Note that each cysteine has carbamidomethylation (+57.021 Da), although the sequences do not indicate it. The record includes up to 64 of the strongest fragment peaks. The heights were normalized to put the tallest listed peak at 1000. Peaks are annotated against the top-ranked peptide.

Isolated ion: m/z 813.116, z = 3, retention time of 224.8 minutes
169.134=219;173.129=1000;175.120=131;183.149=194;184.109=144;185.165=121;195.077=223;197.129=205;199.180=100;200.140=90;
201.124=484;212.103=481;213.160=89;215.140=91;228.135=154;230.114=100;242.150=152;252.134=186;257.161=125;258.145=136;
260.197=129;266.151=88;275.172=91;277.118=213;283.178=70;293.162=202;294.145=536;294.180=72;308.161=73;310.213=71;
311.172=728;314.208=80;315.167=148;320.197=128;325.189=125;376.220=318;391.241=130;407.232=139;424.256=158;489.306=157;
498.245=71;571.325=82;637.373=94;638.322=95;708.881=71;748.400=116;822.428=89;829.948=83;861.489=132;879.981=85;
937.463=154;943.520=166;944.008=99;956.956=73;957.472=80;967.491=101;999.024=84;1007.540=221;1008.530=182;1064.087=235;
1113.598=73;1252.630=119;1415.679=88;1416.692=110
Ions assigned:
311.172	b3
294.145	b3-NH3
212.103	b2
376.220	y3
1064.087	y18²⁺
195.077	b2-NH3
1007.540	y17²⁺
169.134	internal PV-CO
197.129	internal PV
293.162	b3-H2O
943.520	y16²⁺
424.256	b4
489.306	y4
228.135	internal QV
242.150	internal LQ
184.109	a2
407.232	b4-NH3
258.145	y2-NH3
861.489	y7
257.161	y2-H2O
185.165	internal VL-CO
748.400	y6
230.114	internal TQ
215.140	internal LT
275.172	y2
200.140	internal QV-CO
213.160	internal VL
999.024	y17-NH3²⁺
829.948	y14²⁺
314.208	internal VLT
310.213	internal PVL
708.881	y12²⁺
283.178	a3
Shortlist:
1. NPVLQQVLEGRNEVLCVLTQK | very high, 99%
Backbone bonds with an ion: 11 of 20 | Source protein: Gasdermin-E (GSDME, O60443) | Residues: 141-161

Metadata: The sample was prepared from Homo sapiens. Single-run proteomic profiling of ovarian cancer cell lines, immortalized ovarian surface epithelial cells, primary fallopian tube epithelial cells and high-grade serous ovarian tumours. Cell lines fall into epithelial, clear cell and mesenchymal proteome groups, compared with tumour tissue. Recorded for this sample: material: cell line; strain: HEYA8. Digestion of the proteins employed trypsin. Precursors were fragmented using HCD.